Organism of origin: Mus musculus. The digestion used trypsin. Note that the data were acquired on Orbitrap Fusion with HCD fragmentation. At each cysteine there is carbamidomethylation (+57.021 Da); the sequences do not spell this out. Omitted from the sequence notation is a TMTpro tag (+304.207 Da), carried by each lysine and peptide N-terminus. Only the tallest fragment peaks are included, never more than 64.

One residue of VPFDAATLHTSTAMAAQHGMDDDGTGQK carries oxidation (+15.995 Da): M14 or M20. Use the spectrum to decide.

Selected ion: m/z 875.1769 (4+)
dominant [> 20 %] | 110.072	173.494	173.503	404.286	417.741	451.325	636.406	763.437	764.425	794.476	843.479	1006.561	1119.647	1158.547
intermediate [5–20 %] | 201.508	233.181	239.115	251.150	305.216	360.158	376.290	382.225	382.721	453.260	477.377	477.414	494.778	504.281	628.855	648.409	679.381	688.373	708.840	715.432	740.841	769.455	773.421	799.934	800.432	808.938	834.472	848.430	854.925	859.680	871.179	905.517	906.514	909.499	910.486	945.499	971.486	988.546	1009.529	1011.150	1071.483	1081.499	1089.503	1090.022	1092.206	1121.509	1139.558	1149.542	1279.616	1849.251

The site of modification is M20; the peptide is VPFDAATLHTSTAMAAQHGM[+15.9949]DDDGTGQK. A fit to y11++ at 740.841, b16++ at 945.499 and b17++ at 1009.529 is obtained with M20 and not with M14.

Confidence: confident
Ions assigned: b1 404.286 | imm H 110.072 | y1 451.325 | b4 763.437 | y5 794.476 | y3 636.406 | b8 1119.647 | b7 1006.561 | internal PFD 360.158 | b9++ 628.855 | b10++ 679.381 | b7-H2O 988.546 | whole tag 305.216 | a1 376.290 | b13-H2O++ isotope 800.432 | y8 1139.558 | b5 834.472 | y19++ 1121.509 | y10-CH4SO 1279.616 | b13++ 808.938 | b13-H2O++ 799.934 | y11-CH4SO++ 708.840 | y6 909.499 | b16++ 945.499 | internal HT 239.115 | y11++ 740.841 | b6 905.517 | b12++ 773.421 | b17++ 1009.529 | b3 648.409 | internal LH 251.150